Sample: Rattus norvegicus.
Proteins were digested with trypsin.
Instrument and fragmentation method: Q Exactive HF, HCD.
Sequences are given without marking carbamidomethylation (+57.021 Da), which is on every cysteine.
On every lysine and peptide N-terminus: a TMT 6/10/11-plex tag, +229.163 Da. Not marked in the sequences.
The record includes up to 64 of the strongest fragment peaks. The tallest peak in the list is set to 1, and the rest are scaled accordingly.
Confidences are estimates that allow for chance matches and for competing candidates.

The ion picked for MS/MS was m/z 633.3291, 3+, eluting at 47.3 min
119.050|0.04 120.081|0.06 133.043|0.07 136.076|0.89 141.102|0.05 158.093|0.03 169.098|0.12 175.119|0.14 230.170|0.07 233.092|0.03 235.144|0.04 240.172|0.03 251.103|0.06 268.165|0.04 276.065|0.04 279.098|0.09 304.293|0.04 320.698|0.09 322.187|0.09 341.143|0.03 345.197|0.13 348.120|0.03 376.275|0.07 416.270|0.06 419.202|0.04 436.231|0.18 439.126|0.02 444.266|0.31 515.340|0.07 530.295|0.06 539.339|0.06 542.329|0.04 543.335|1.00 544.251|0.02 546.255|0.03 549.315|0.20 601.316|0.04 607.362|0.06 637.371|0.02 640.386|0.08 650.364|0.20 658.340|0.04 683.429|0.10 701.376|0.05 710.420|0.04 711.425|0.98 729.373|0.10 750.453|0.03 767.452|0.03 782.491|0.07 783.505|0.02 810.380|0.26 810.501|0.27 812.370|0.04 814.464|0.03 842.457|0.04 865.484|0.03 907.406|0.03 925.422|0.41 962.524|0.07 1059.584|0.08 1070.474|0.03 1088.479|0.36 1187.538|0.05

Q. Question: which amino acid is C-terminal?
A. Arginine, R.

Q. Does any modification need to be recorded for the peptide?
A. None to report.

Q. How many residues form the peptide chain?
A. 14 residues.

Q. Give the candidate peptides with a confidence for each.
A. DVVPAVYDCTLNFR, 99%

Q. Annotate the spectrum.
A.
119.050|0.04[?] 120.081|0.06[immonium F] 133.043|0.07[immonium C(cam)] 136.076|0.89[immonium Y] 141.102|0.05[int(PA-CO)] 158.093|0.03[y1-NH3] 169.098|0.12[int(PA)] 175.119|0.14[y1] 230.170|0.07[cleaved tag] 233.092|0.03[?] 235.144|0.04[?] 240.172|0.03[?] 251.103|0.06[int(YD-CO)] 268.165|0.04[int(VPA)] 276.065|0.04[int(DC)] 279.098|0.09[int(YD)] 304.293|0.04[?] 320.698|0.09[?] 322.187|0.09[y2] 341.143|0.03[?] 345.197|0.13[b1] 348.120|0.03[?] 376.275|0.07[?] 416.270|0.06[a2] 419.202|0.04[y3-NH3] 436.231|0.18[y3] 439.126|0.02[int(YDC)] 444.266|0.31[b2] 515.340|0.07[a3] 530.295|0.06[?] 539.339|0.06[?] 542.329|0.04[?] 543.335|1.00[b3] 544.251|0.02[?] 546.255|0.03[int(PAVYD)] 549.315|0.20[y4] 601.316|0.04[?] 607.362|0.06[?] 637.371|0.02[?] 640.386|0.08[b4] 650.364|0.20[y5] 658.340|0.04[?] 683.429|0.10[a5] 701.376|0.05[?] 710.420|0.04[?] 711.425|0.98[b5] 729.373|0.10[?] 750.453|0.03[?] 767.452|0.03[?] 782.491|0.07[?] 783.505|0.02[?] 810.380|0.26[?] 810.501|0.27[b6] 812.370|0.04[?] 814.464|0.03[?] 842.457|0.04[?] 865.484|0.03[?] 907.406|0.03[y7-H2O] 925.422|0.41[y7] 962.524|0.07[?] 1059.584|0.08[?] 1070.474|0.03[y8-H2O] 1088.479|0.36[y8] 1187.538|0.05[?]

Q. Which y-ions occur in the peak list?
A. y1, y2, y3, y4, y5, y7 and y8.

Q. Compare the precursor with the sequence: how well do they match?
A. The computed m/z is 633.3275; the error is therefore +2.5 ppm.

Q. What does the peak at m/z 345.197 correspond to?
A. For m/z 345.197, the assignment is b1: the first residue (D), charge 1+.